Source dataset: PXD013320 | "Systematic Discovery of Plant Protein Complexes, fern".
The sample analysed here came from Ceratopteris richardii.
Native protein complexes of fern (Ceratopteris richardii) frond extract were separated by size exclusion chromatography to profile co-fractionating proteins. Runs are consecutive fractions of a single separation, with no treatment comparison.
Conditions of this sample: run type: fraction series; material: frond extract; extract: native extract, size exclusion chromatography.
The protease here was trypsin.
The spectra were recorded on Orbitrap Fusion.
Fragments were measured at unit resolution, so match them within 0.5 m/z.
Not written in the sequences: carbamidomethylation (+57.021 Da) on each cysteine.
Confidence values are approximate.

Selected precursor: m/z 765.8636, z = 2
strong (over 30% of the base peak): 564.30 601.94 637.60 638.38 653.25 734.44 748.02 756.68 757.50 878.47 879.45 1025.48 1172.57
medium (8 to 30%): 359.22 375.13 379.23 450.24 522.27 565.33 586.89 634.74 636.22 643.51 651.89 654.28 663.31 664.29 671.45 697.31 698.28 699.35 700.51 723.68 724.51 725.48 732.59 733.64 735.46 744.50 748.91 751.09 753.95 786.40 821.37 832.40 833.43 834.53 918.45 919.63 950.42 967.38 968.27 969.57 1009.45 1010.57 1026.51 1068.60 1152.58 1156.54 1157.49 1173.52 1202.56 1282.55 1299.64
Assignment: MNLFM[Oxidation]GSAVNAFGR, probability 85% or M[Oxidation]NLFMGSAVNAFGR, probability 10%
The fragments leave the site open.
PTMs: oxidation on M5
Precursor mass error: +0.5 ppm
Matched intensity: 47%
Protein's organism: Ceratopteris richardii
Precursor neutral mass: 1529.713 Da
Assigned peaks for the leading candidate: 359.22 b3+; 379.23 y3+; 450.24 y4+; 564.30 y5+; 565.33 y5+ iso1; 586.89 y11++; 636.22 b5-NH3+; 643.51 y12++; 653.25 b5+; 654.28 b5+ iso1; 663.31 y6+; 664.29 y6+ iso1; 700.51 y13++; 734.44 y7+; 735.46 y7+ iso1; 756.68 precursor-H2O++; 821.37 y8+; 878.47 y9+; 950.42 b9-NH3+; 967.38 b9+; 968.27 b9+ iso1; 1025.48 y10+; 1026.51 y10+ iso1; 1152.58 b11+; 1172.57 y11+; 1173.52 y11+ iso1; 1282.55 b12-NH3+; 1299.64 b12+